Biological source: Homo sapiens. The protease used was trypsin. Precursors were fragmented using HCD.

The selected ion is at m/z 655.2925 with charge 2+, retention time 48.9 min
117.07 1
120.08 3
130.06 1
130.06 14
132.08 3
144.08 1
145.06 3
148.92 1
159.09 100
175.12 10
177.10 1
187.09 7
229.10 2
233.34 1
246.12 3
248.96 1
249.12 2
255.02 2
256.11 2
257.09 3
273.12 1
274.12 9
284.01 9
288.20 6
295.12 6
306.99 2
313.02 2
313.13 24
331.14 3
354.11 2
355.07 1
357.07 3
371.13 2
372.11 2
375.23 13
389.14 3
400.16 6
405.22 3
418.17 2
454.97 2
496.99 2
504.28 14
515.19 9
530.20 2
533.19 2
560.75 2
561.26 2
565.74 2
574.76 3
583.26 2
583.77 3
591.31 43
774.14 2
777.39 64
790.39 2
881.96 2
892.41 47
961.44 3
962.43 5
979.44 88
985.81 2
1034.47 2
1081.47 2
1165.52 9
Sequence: GSWSDWSESLR - firm
Calculated monoisotopic mass: 1308.5735 Da
Precursor mass error: -2.3 ppm
Source protein: Interleukin-12 receptor subunit beta-2 (IL12RB2, Q99665)
Location: 303-313
Species: Homo sapiens
Order not shown by the fragments: G1-S2
Assigned peaks: 159.09 [imm. W]; 979.44 [y8]; 777.39 [y6]; 892.41 [y7]; 591.31 [y5]; 313.13 [b3-H2O]; 504.28 [y4]; 375.23 [y3]; 175.12 [y1]; 1165.52 [y9]; 515.19 [b5-H2O]; 274.12 [SW internal]; 400.16 [b4-H2O]; 288.20 [y2]; 246.12 [SW-CO internal]; 389.14 [WSD internal]; 574.76 [y9-NH3²⁺]; 961.44 [y8-H2O]; 145.06 [b2]; 331.14 [b3]; 371.13 [WSD-H2O internal]; 418.17 [b4]; 583.26 [y9²⁺]; 256.11 [SW-H2O internal]; 117.07 [a2]